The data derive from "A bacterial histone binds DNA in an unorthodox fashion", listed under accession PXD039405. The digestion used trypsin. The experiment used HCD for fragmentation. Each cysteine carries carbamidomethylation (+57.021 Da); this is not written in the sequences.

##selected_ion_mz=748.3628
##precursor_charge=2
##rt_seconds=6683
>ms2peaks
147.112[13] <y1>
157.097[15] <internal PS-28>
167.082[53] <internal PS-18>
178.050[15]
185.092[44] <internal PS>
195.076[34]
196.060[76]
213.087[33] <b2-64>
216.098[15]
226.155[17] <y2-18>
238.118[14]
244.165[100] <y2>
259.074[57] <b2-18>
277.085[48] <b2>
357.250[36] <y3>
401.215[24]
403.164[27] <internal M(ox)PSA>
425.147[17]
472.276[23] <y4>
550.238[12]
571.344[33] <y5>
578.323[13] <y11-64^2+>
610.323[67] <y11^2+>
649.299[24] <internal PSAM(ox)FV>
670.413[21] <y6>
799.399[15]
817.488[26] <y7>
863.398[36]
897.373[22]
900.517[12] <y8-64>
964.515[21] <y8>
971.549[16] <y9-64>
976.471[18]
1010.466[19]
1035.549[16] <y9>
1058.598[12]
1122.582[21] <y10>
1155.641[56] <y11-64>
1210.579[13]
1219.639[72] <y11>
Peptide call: EM(ox)PSAM(ox)FVVDLPK
Certainty: 99%
Other candidates: none
Modified residues: oxidation on M2 and oxidation on M6
Elemental formula: C66H106N14O21S2
Error: +0.8 ppm
Explained intensity: 72%
Cleavages seen: 11 of 12
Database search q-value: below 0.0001
Taxon: Bdellovibrio bacteriovorus
Observed mass: 1494.711 Da
Likely interfering peptide: SQASLLSMYDPER, charge 2, m/z 748.85; its peaks: 216.098 is b2; 401.215 is y3; 897.373 is y7; 1010.466 is y8; 1210.579 is y10